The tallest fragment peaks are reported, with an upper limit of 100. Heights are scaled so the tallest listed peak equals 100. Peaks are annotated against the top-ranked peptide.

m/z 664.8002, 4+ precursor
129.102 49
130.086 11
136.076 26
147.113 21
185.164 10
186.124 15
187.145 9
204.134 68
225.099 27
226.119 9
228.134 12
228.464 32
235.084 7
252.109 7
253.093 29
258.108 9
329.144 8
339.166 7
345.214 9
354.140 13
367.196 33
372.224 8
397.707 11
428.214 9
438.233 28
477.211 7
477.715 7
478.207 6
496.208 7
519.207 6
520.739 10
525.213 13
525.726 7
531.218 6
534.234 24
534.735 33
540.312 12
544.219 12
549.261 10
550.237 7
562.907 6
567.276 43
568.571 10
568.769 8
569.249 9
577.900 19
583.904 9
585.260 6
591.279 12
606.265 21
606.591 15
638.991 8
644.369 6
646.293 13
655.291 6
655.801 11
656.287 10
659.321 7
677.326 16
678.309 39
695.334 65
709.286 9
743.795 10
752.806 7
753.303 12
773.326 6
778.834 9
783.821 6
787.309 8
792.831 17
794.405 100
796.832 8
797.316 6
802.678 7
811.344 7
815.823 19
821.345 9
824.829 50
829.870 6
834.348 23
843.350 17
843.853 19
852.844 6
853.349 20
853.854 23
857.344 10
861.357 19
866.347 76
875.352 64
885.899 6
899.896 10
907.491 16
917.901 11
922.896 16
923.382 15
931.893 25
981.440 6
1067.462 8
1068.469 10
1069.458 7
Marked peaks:
ion	m/z
y1 +K	147.113
y2 +G	204.134
y3 +Y	367.196
y4 +A	438.233
y5 +E	567.276
y6 +Q	695.334
y7 +V	794.405
y7(2+)	397.707
y8 +I	907.491
b2 +HD	253.093
b4 +KD	496.208
b12(2+)	709.286
b13(2+) +S	752.806
b14(3+) +S	531.218
b15(2+) +G	824.829
b16(2+) +T	875.352
b16(3+)	583.904
b17(2+) +I	931.893
b18(2+) +V	981.440
y1-18	129.102
y1-17	130.086
y2-18	186.124
y5-18	549.261
y6-18	677.326
y6-17	678.309
y6-18(2+)	339.166
b2-18	235.084
b4-18	478.207
b13-18(2+)	743.795
b14-18(2+)	787.309
b15-18(2+)	815.823
b16-18(2+)	866.347
b17-18(2+)	922.896
b17-17(2+)	923.382
a2	225.099
VQ internal	228.134
QE internal	258.108
QEA internal	329.144
VQEA internal	428.214
imm. Y	136.076
b13(2+) M+1	753.303
Proposed sequence: HDKDM(ox)EEDRASSSSGTIVQEAYGK (prob. 0.99)
Mods: oxidation on M5; Molecular formula: C107H170N32O45S; Error: -0.1 ppm; Backbone bonds with an ion: 14 of 23; Organism: Homo sapiens; Order taken from the database: H1-D2, K3-D4, M5-S12

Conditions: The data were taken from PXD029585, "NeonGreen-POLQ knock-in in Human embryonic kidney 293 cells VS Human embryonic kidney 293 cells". The sample comes from Homo sapiens. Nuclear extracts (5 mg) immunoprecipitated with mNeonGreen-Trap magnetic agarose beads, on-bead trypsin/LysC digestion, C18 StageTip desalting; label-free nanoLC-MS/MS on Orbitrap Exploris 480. Conditions of this sample: strain: HEK-293T; material: nuclear extract; extract: mNeonGreen-Trap immunoprecipitation. Digestion was done with trypsin. Mass spectrometer Orbitrap Exploris 480, fragmentation HCD.